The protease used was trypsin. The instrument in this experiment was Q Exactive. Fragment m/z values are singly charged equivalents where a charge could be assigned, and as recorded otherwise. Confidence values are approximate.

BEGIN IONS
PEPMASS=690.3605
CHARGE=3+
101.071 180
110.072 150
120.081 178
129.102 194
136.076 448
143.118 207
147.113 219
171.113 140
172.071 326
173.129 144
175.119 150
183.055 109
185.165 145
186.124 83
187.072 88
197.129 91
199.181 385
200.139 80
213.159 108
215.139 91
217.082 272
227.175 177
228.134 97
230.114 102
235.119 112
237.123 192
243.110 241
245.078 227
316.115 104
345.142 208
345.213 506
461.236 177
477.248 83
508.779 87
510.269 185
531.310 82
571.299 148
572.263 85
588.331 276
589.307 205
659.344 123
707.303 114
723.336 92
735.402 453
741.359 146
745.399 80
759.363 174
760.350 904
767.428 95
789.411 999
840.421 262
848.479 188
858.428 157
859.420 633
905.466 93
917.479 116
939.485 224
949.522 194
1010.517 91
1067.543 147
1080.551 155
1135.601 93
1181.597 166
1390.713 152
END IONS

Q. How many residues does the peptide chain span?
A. It has 19 residues.

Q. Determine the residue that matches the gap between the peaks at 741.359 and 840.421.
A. With a residue mass of 99.068, valine (V) matches the gap of 99.062.

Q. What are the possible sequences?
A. TYPHLEVVAGNVVTQDQAK [0.99]

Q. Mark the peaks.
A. immonium Q at 101.071; immonium H at 110.072; y1-H2O at 129.102; immonium Y at 136.076; y1 at 147.113; y2-H2O at 200.139; int. VAG at 228.134; a2 at 237.123; int. AGN at 243.110; int. TQD at 345.142; y4 at 461.236; int. PHLE at 477.248; y5-NH3 at 572.263; b6 at 741.359; y7 at 789.411; b7 at 840.421; b8 at 939.485; b9 at 1010.517; b10 at 1067.543; b11 at 1181.597

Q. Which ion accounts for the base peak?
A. m/z: 789.411 | Ion: y7 | Description: the last 7 residues (VTQDQAK), charge 1+

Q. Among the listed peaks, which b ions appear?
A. b6, b7, b8, b9, b10 and b11.